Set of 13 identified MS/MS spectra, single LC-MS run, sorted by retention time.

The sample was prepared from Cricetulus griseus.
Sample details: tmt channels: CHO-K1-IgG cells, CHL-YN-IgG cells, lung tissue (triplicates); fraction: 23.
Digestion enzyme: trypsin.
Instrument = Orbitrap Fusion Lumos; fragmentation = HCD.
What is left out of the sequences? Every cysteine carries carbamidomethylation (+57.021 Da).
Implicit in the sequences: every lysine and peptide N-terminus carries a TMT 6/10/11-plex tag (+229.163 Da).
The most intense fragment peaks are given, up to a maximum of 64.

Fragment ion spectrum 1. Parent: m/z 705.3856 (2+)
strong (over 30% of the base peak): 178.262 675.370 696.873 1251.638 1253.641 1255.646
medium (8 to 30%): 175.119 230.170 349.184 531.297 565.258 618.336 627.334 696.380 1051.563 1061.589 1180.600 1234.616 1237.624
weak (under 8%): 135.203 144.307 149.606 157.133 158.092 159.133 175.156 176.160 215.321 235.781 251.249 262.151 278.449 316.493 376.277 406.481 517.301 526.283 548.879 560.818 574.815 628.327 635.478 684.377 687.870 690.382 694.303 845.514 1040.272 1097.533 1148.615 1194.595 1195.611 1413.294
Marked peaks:
  175.119 y1
  262.151 y2
  349.184 y3
  565.258 y5
  694.303 y6
  1051.563 y7
  526.283 y7++
  845.514 b3
  1061.589 b5
  531.297 b5++
  1148.615 b6
  574.815 b6++
  618.336 b7++
  158.092 y1-NH3
  696.380 prec-H2O++
  696.873 prec-NH3++
  230.170 tag ion
Call: EKESESSR
Estimated confidence: confident, 99%
Other candidates: -
Elemental formula: C52[13C]8H102N14[15N]2O22
Precursor mass error: +0.2 ppm
Backbone bonds with an ion: 6 of 7

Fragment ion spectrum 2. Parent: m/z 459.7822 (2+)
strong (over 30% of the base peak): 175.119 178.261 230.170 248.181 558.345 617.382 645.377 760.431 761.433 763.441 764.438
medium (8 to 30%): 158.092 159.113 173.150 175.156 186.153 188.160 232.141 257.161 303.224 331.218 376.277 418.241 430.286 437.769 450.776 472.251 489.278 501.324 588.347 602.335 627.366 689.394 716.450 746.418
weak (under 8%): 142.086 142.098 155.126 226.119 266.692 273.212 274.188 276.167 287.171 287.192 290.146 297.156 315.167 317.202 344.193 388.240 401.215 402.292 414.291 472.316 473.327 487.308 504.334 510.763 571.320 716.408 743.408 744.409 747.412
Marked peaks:
  175.119 y1
  274.188 y2
  418.241 y4
  489.278 y5
  588.347 y6
  331.218 b1
  430.286 b2
  501.324 b3
  558.345 b4
  645.377 b5
  158.092 y1-NH3
  257.161 y2-NH3
  344.193 y3-NH3
  401.215 y4-NH3
  472.251 y5-NH3
  571.320 y6-NH3
  627.366 b5-H2O
  303.224 a1
  402.292 a2
  473.327 a3
  617.382 a5
  450.776 prec-H2O++
  315.167 internal VAGS
  230.170 tag ion
Call: TVAGSVR
Estimated confidence: probable, 95%
Other candidates: -
Elemental formula: C36[13C]4H72N11[15N]O12
Precursor mass error: +0.1 ppm
Backbone bonds with an ion: 6 of 6

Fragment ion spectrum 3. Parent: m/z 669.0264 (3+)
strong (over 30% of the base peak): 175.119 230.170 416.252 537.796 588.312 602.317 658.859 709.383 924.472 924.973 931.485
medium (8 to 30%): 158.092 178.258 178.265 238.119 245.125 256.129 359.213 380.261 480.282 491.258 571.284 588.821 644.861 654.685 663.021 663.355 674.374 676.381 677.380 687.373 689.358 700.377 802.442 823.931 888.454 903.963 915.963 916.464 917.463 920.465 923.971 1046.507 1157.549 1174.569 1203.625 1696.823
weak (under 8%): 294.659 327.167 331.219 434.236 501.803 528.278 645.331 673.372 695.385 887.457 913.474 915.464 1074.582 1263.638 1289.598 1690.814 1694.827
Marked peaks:
  175.119 y1
  434.236 y4
  491.258 y5
  588.312 y6
  294.659 y6++
  689.358 y7
  802.442 y8
  931.485 y9
  1046.507 y10
  1174.569 y11
  1289.598 y12
  823.931 y13++
  359.213 b1
  416.252 b3++
  480.282 b4++
  1074.582 b5
  537.796 b5++
  1203.625 b6
  602.317 b6++
  658.859 b7++
  709.383 b8++
  158.092 y1-NH3
  245.125 y2-NH3
  571.284 y6-NH3
  913.474 y9-H2O
  1157.549 y11-NH3
  700.377 b8-H2O++
  331.219 a1
  663.021 prec-H2O+++
  663.355 prec-NH3+++
  238.119 internal TPG-H2O
  256.129 internal TPG
  327.167 internal PGTA
  230.170 tag ion
Call: EKDQDELTPGTASR
Estimated confidence: confident, 99%
Other candidates: -
Elemental formula: C78[13C]8H143N21[15N]2O31
Precursor mass error: +2.2 ppm
Backbone bonds with an ion: 11 of 13

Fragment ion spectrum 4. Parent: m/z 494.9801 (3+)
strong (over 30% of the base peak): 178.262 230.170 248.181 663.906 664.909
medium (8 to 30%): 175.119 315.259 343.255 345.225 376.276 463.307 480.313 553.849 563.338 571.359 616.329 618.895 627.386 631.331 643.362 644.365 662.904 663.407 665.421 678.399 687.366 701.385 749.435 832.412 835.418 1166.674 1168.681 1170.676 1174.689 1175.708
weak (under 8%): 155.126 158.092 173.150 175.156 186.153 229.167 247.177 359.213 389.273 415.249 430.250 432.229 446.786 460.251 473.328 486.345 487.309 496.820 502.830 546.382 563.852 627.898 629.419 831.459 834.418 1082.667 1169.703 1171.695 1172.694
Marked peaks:
  376.276 y1
  463.307 y2
  678.399 y4
  749.435 y5
  553.849 y6++
  446.786 b4++
  230.170 tag ion
Call: FKASQSK
Estimated confidence: probable, 90%
Other candidates: -
Elemental formula: C59[13C]12H118N13[15N]3O17
Precursor mass error: +0.7 ppm
Backbone bonds with an ion: 6 of 6

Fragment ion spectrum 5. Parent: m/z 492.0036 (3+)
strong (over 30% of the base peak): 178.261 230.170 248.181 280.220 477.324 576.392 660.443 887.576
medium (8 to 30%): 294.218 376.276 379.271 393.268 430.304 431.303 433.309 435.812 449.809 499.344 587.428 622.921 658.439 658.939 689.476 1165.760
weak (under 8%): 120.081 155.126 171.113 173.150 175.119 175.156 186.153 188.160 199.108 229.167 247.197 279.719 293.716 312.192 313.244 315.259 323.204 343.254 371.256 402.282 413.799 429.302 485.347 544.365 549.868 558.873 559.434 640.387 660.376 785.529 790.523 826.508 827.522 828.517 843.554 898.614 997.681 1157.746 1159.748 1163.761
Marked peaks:
  376.276 y1
  477.324 y2
  576.392 y3
  689.476 y4
  790.523 y5
  887.576 y6
  587.428 b1
  294.218 b1++
  785.529 b3
  393.268 b3++
  898.614 b4
  449.809 b4++
  997.681 b5
  499.344 b5++
  549.868 b6++
  559.434 a1
  312.192 internal PTI
  230.170 tag ion
Call: KPTIVTK
Estimated confidence: confident, 99%
Other candidates: -
Elemental formula: C60[13C]12H127N12[15N]3O16
Precursor mass error: -0.6 ppm
Backbone bonds with an ion: 6 of 6

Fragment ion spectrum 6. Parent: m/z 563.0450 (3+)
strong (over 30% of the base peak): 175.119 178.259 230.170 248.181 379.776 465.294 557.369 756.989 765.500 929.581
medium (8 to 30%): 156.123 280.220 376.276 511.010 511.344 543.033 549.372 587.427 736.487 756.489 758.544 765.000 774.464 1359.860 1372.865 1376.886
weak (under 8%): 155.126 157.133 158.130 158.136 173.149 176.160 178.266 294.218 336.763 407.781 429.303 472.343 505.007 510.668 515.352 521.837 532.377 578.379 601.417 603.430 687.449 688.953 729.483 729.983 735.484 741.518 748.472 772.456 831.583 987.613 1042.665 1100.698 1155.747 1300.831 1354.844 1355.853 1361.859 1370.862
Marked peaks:
  175.119 y1
  532.377 y2
  758.544 y4
  379.776 y4++
  987.613 y6
  1100.698 y7
  587.427 b1
  294.218 b1++
  407.781 b3++
  929.581 b4
  465.294 b4++
  1042.665 b5
  521.837 b5++
  1155.747 b6
  578.379 b6++
  515.352 y2-NH3
  741.518 y4-NH3
  557.369 prec-NH3+++
  230.170 tag ion
Call: KLNDLIKR
Estimated confidence: confident, 99%
Other candidates: -
Elemental formula: C68[13C]12H142N17[15N]3O18
Precursor mass error: +0.4 ppm
Backbone bonds with an ion: 7 of 7

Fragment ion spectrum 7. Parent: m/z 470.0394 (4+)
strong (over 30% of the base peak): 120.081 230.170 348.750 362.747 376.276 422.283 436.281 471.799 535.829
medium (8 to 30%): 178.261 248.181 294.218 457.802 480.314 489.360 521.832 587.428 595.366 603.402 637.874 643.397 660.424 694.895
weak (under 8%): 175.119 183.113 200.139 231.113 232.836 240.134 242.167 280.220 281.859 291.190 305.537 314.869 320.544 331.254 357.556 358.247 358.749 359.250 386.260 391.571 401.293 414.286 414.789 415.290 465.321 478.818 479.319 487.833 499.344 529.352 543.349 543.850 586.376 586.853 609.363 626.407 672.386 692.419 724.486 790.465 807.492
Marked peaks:
  376.276 y1
  489.360 y2
  603.402 y3
  660.424 y4
  807.492 y5
  587.428 b1
  294.218 b1++
  724.486 b2
  362.747 b2++
  242.167 b2+++
  436.281 b3++
  291.190 b3+++
  471.799 b4++
  314.869 b4+++
  535.829 b5++
  357.556 b5+++
  609.363 b6++
  637.874 b7++
  694.895 b8++
  359.250 y1-NH3
  586.376 y3-NH3
  643.397 y4-NH3
  790.465 y5-NH3
  120.081 imm. F
  230.170 tag ion
Call: KHFAQFGNIK
Estimated confidence: confident, 99%
Other candidates: -
Elemental formula: C80[13C]12H144N19[15N]3O19
Precursor mass error: -0.4 ppm
Backbone bonds with an ion: 9 of 9

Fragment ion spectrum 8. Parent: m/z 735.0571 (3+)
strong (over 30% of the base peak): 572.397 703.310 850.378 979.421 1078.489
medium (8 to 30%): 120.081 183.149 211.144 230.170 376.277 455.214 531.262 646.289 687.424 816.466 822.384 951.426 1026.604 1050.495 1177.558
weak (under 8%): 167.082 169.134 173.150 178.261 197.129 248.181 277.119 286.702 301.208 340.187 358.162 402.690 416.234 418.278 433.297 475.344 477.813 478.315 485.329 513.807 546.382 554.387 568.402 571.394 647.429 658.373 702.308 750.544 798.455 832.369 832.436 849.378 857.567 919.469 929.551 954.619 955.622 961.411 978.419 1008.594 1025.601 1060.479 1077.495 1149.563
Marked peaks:
  376.277 y1
  475.344 y2
  572.397 y3
  286.702 y3++
  687.424 y4
  816.466 y5
  929.551 y6
  1026.604 y7
  513.807 y7++
  301.208 b1
  416.234 b2
  531.262 b3
  646.289 b4
  703.310 b5
  850.378 b6
  979.421 b7
  1078.489 b8
  1177.558 b9
  554.387 y3-H2O
  798.455 y5-H2O
  1008.594 y7-H2O
  832.369 b6-H2O
  961.411 b7-H2O
  1060.479 b8-H2O
  822.384 a6
  951.426 a7
  1050.495 a8
  1149.563 a9
  169.134 internal VP-CO
  183.149 internal PI-CO
  197.129 internal VP
  211.144 internal PI
  277.119 internal FE
  340.187 internal PIE
  358.162 internal IED
  455.214 internal PIED
  120.081 imm. F
  230.170 tag ion
Call: ADDDGFEVVPIEDPVK
Estimated confidence: confident, 99%
Other candidates: -
Elemental formula: C93[13C]8H157N19[15N]2O33
Precursor mass error: +1.5 ppm
Backbone bonds with an ion: 15 of 15
Looks chimeric with: LGSGNSSSPSVPLKPLPPLTLGK [z=4] - y2 433.297, y3 546.382, y4 647.429, b5 658.373, b7 832.436, y6 857.567, b8 919.469, y7 954.619

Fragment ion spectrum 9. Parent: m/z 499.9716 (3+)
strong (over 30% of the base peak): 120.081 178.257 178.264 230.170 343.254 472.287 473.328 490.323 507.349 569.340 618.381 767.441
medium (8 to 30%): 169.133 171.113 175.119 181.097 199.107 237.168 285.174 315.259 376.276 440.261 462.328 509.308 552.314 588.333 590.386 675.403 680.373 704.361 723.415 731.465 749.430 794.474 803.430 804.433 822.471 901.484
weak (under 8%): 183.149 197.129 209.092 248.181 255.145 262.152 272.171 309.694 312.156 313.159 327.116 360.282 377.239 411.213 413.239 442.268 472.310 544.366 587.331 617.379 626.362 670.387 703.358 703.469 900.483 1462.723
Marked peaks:
  175.119 y1
  262.152 y2
  472.287 y4
  569.340 y5
  285.174 y5++
  670.387 y6
  767.441 y7
  343.254 b1
  490.323 b2
  618.381 b3
  731.465 b4
  552.314 y5-NH3
  749.430 y7-H2O
  472.310 b2-H2O
  315.259 a1
  462.328 a2
  590.386 a3
  703.469 a4
  171.113 internal PT-CO
  181.097 internal PT-H2O
  199.107 internal PT
  120.081 imm. F
  230.170 tag ion
Call: LFQLPTPPLSR
Estimated confidence: confident, 99%
Other candidates: -
Elemental formula: C68[13C]4H117N16[15N]O17
Precursor mass error: +0.8 ppm
Backbone bonds with an ion: 9 of 10

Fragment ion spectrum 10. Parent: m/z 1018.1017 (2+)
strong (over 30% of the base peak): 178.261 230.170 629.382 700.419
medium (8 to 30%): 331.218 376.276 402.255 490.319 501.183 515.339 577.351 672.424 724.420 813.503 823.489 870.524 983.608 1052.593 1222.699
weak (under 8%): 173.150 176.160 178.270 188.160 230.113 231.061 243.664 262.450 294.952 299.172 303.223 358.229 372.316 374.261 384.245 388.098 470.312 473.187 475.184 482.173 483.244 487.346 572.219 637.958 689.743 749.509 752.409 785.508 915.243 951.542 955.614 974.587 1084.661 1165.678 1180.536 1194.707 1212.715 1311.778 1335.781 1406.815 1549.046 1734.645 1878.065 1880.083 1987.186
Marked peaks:
  376.276 y1
  490.319 y2
  577.351 y3
  724.420 y4
  823.489 y5
  951.542 y6
  1052.593 y7
  1165.678 y8
  1222.699 y9
  1335.781 y10
  1406.815 y11
  331.218 b1
  402.255 b2
  515.339 b3
  629.382 b4
  700.419 b5
  813.503 b6
  870.524 b7
  983.608 b8
  1084.661 b9
  1212.715 b10
  1311.778 b11
  384.245 b2-H2O
  1194.707 b10-H2O
  303.223 a1
  374.261 a2
  487.346 a3
  672.424 a5
  785.508 a6
  955.614 a8
  230.113 internal TQ
  299.172 internal ALN
  230.170 tag ion
Call: TALNALGITQVFSNK
Estimated confidence: confident, 99%
Other candidates: -
Elemental formula: C86[13C]8H157N21[15N]2O26
Precursor mass error: +0.5 ppm
Backbone bonds with an ion: 14 of 14

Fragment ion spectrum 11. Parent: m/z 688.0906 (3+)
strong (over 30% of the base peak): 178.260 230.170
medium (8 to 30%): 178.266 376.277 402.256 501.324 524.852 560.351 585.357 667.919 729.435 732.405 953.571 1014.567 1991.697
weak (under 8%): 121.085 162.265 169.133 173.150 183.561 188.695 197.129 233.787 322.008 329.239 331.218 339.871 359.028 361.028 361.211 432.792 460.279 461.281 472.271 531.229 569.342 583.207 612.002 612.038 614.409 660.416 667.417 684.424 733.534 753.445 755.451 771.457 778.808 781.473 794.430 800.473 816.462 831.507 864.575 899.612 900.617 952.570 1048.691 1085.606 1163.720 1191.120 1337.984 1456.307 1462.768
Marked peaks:
  376.277 y1
  733.534 y2
  864.575 y3
  432.792 y3++
  1048.691 y5
  524.852 y5++
  1163.720 y6
  667.417 y8++
  781.473 y10++
  331.218 b1
  402.256 b2
  501.324 b3
  614.409 b4
  729.435 b5
  800.473 b6
  1014.567 b8
  1085.606 b9
  230.170 tag ion
Call: TAVLDAVDALMKK
Estimated confidence: confident, 99%
Other candidates: -
Elemental formula: C84[13C]12H167N18[15N]3O25S
Precursor mass error: +1.1 ppm
Backbone bonds with an ion: 12 of 12

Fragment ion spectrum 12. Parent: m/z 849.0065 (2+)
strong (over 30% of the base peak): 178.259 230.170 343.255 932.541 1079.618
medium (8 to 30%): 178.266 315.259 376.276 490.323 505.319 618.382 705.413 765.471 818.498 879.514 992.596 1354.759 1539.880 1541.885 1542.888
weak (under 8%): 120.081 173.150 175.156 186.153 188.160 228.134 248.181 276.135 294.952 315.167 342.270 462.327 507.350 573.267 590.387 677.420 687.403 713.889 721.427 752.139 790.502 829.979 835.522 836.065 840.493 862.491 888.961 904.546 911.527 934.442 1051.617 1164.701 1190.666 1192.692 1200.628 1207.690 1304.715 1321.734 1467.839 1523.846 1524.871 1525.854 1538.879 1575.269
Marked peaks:
  376.276 y1
  505.319 y2
  765.471 y4
  879.514 y5
  992.596 y6
  1207.690 y8
  1354.759 y9
  343.255 b1
  490.323 b2
  618.382 b3
  705.413 b4
  818.498 b5
  932.541 b6
  1079.618 b7
  1192.692 b8
  1321.734 b9
  862.491 y5-NH3
  1190.666 y8-NH3
  687.403 b4-H2O
  1304.715 b9-NH3
  315.259 a1
  462.327 a2
  590.387 a3
  677.420 a4
  790.502 a5
  904.546 a6
  1051.617 a7
  1164.701 a8
  840.493 prec-NH3++
  228.134 internal LN
  276.135 internal FQ
  315.167 internal SLN
  120.081 imm. F
  230.170 tag ion
Call: LFQSLNFLEK
Estimated confidence: confident, 99%
Other candidates: -
Elemental formula: C75[13C]8H131N15[15N]2O20
Precursor mass error: +1.1 ppm
Backbone bonds with an ion: 9 of 9

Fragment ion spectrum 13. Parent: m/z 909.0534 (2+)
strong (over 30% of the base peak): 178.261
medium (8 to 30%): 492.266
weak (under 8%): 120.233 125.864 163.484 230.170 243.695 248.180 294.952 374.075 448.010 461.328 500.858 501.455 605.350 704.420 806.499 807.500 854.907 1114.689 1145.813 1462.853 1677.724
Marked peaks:
  806.499 y5
  492.266 b2
  605.350 b3
  704.420 b4
  230.170 tag ion
Call: FDIVPPLPFVSK
Estimated confidence: probable, 90%
Other candidates: -
Elemental formula: C84[13C]8H143N15[15N]2O20
Precursor mass error: +1.0 ppm
Backbone bonds with an ion: 4 of 11